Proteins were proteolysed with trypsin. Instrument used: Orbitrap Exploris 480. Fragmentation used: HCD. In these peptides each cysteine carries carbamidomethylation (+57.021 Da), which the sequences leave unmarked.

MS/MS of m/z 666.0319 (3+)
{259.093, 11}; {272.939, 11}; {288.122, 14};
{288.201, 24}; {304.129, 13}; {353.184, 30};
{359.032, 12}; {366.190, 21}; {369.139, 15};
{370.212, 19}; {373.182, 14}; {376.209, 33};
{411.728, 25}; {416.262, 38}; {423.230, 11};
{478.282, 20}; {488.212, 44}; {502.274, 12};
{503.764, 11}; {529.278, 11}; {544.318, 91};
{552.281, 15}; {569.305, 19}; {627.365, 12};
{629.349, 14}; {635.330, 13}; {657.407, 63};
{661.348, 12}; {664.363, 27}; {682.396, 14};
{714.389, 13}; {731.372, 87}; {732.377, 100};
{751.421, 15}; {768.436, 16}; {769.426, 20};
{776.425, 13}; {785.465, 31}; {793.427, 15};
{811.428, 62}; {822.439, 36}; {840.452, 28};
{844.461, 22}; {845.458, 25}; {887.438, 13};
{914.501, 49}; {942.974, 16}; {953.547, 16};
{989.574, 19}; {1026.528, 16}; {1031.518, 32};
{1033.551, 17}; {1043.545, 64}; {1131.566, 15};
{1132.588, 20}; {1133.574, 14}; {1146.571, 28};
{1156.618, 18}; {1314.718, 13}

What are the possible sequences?
QIQAQISALEEQLQQIR 0.99

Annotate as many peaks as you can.
| m/z | ion |
|---|---|
| 259.093 | int. EE |
| 288.201 | y2 |
| 353.184 | b3-NH3 |
| 370.212 | b3 |
| 416.262 | y3 |
| 423.230 | b4-H2O |
| 544.318 | y4 |
| 552.281 | b5-NH3 |
| 569.305 | b5 |
| 657.407 | y5 |
| 682.396 | b6 |
| 714.389 | y12++ |
| 751.421 | b7-H2O |
| 768.436 | y6-NH3 |
| 769.426 | b7 |
| 785.465 | y6 |
| 822.439 | b8-H2O |
| 840.452 | b8 |
| 914.501 | y7 |
| 953.547 | b9 |
| 1026.528 | y8-NH3 |
| 1043.545 | y8 |
| 1156.618 | y9 |
| 1314.718 | y11 |

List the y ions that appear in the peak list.
y2, y3, y4, y5, y6, y7, y8, y9, y11 and y12.

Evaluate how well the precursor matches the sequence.
Against the calculated m/z of 666.0322, the error is -0.5 ppm.

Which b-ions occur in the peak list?
b3, b5, b6, b7, b8 and b9.